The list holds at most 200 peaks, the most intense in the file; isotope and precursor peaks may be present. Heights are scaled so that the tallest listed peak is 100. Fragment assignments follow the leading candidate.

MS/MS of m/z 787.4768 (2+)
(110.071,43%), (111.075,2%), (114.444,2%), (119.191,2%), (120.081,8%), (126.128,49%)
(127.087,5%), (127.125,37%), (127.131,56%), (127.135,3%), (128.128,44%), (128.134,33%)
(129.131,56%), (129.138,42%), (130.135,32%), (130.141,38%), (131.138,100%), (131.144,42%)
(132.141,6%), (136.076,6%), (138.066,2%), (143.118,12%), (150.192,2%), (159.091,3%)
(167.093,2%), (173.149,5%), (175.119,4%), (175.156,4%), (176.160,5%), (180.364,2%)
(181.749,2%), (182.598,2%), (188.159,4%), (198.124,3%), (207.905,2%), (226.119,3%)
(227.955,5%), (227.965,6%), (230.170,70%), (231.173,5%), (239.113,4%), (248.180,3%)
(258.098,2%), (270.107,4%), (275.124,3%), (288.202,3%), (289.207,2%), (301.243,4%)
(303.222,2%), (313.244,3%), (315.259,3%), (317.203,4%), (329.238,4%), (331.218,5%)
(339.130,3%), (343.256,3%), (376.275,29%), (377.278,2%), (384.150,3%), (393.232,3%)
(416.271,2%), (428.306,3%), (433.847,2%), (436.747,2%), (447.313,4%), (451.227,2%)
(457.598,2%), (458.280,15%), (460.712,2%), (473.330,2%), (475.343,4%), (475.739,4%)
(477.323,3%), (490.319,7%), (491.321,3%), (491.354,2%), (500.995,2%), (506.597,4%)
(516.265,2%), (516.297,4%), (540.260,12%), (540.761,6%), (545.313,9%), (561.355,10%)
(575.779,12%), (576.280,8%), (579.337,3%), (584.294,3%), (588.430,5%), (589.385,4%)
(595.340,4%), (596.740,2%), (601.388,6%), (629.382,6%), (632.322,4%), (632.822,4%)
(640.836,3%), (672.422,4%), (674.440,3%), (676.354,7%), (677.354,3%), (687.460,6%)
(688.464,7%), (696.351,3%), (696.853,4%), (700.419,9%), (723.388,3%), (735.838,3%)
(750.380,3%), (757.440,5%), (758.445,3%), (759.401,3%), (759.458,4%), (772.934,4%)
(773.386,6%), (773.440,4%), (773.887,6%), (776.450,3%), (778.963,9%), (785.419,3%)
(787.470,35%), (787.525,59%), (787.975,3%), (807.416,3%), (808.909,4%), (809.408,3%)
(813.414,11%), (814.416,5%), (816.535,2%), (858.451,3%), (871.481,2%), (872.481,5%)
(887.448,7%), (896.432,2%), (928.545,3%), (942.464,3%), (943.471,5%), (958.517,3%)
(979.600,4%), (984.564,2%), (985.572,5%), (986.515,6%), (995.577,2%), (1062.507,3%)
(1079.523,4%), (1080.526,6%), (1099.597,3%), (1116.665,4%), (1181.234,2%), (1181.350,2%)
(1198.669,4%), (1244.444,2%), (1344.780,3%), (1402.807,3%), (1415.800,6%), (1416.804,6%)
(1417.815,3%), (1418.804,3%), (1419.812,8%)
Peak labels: 376.275 y1, 475.343 y2, 588.430 y3, 816.535 y5, 979.600 y6, 1116.665 y7, 343.256 b1, 458.280 b2, 595.340 b3, 887.448 b5, 986.515 b6, 1099.597 b7, 1198.669 b8, 315.259 a1, 958.517 a6, 778.963 prec-NH3 2+, 787.470 prec 2+, 110.071 imm. H, 136.076 imm. Y, 230.170 tag ion, 126.128 reporter ion, 127.125 reporter ion, 127.131 reporter ion, 127.135 reporter ion, 128.128 reporter ion, 128.134 reporter ion, 129.131 reporter ion, 129.138 reporter ion, 130.135 reporter ion, 130.141 reporter ion, 131.138 reporter ion, 131.144 reporter ion, 111.075 imm. H iso1, 132.141 reporter ion iso1, 231.173 tag ion iso1, 377.278 y1 iso1, 787.975 prec 2+ iso1
Candidate: [TMT6plex]-IDHYEVLVK[TMT6plex] (good)
PTMs: a TMT 6/10/11-plex tag on the N-terminus and a TMT 6/10/11-plex tag on K9 | Calculated mass: 1572.9281 Da | Precursor error: +6.9 ppm | Matched intensity: 60% | Bond coverage: 8 of 8 | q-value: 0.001 | Protein match: RE03883p (Dmel\CG13321, Q7JZZ3) | Position in protein: 277-285 | Species: Drosophila melanogaster | Neutral mass: 1572.939 Da | Order not shown by the fragments: none

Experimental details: The specimen is from Drosophila melanogaster. Conditions of this sample: material: embryos; time: 18-24 h after egg laying; extract: anti-HA immunoprecipitation; mixed conditions: BRWD3-HA IP and Oregon-R control IP, 3 replicates each. Enzyme used for proteolysis: trypsin. Fragment spectra were generated by HCD and measured on Orbitrap Fusion.